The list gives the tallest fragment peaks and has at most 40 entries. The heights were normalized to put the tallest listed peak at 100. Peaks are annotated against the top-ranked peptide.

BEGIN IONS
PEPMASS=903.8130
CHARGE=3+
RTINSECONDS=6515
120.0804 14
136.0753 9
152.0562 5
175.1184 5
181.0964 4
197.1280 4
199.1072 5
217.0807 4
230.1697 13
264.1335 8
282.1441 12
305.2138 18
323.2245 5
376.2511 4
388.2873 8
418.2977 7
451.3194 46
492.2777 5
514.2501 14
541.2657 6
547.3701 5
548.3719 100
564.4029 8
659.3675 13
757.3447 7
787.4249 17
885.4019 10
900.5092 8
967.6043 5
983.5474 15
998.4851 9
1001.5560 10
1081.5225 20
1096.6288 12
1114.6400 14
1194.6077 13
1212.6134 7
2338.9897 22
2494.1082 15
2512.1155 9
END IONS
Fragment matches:
- 451.3194: y1
- 548.3719: y2
- 418.2977: b1
- 757.3447: b4
- 885.4019: b5
- 998.4851: b6
- 1212.6134: b8
- 659.3675: b4-H3PO4
- 787.4249: b5-H3PO4
- 900.5092: b6-H3PO4
- 1001.5560: b7-H3PO4
- 1081.5225: b7-H2O
- 1114.6400: b8-H3PO4
- 1194.6077: b8-H2O
- 181.0964: int. PT-H2O
- 197.1280: int. VP
- 199.1072: int. PT
- 514.2501: int. PTTVD
- 136.0753: immonium Y
- 305.2138: cleaved tag
Plausible peptides:
* [TMTpro]-LS[Phospho]GDQITLPTTVDYSSVPK[TMTpro], 0.90
PTMs: a TMTpro tag on the N-terminus, phosphorylation on S2 and a TMTpro tag on K19
Formula: C105[13C]14H196N23[15N]4O41P
Mass error: +0.0 ppm
Intensity explained: 65%
Bonds covered: 7 of 18
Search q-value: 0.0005
Organism: Mus musculus
Residues the ladder does not order: S2-D4, T7-L8, P9-V17

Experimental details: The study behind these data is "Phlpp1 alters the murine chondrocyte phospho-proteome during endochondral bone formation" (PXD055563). The sample was sourced from Mus musculus. Sample details: material: chondrocytes; extract: phosphopeptide enriched (Fe-NTA); fraction: 12. For digestion, trypsin was used. The measurements were made on Orbitrap Fusion Lumos.